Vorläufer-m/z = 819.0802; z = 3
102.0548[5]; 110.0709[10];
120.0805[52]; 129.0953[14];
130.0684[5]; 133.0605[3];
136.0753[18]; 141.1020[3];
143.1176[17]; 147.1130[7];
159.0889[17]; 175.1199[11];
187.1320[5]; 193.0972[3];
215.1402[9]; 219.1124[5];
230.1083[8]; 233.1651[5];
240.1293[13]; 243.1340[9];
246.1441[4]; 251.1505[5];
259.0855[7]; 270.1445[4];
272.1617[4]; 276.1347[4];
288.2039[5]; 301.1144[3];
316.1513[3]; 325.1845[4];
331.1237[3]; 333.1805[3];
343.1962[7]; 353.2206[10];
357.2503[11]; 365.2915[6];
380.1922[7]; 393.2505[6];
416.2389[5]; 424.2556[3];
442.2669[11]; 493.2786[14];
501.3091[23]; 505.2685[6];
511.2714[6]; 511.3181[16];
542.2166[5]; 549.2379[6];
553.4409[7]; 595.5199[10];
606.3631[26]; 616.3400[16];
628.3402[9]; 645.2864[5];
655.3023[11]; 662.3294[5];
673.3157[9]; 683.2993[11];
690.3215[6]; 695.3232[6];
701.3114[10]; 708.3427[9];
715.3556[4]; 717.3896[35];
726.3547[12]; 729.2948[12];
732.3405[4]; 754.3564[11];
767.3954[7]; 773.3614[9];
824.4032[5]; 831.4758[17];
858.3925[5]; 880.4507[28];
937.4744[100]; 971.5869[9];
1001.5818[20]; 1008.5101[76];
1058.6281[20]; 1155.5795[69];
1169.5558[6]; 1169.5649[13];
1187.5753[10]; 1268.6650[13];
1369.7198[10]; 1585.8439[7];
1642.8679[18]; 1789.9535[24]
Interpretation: AVSLAWSADGQTLFAGYTDNVIR
Posterior probability: 0.99
PTMs: none | Error: +0.3 ppm | Bonds covered: 13 of 22 | Measured neutral mass: 2454.219 Da
Peak labels: {"y1": 175.1199, "y2": 288.2039, "y4": 501.3091, "y5": 616.3400, "y6": 717.3896, "y7": 880.4507, "y8": 937.4744, "y9": 1008.5101, "y10": 1155.5795, "y11": 1268.6650, "y12": 1369.7198, "b5": 442.2669, "b6": 628.3402, "b12": 1187.5753, "b4-H2O": 353.2206, "b5-H2O": 424.2556, "b12-H2O": 1169.5558, "a2": 143.1176, "int TL": 215.1402, "int FA": 219.1124, "int SLA": 272.1617, "int FAG": 276.1347, "int DGQ": 301.1144, "int QTL-H2O": 325.1845, "int TDN": 331.1237, "int QTL": 343.1962, "F immonium": 120.0805, "Y immonium": 136.0753, "W immonium": 159.0889}

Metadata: The protein sample was treated with trypsin for digestion.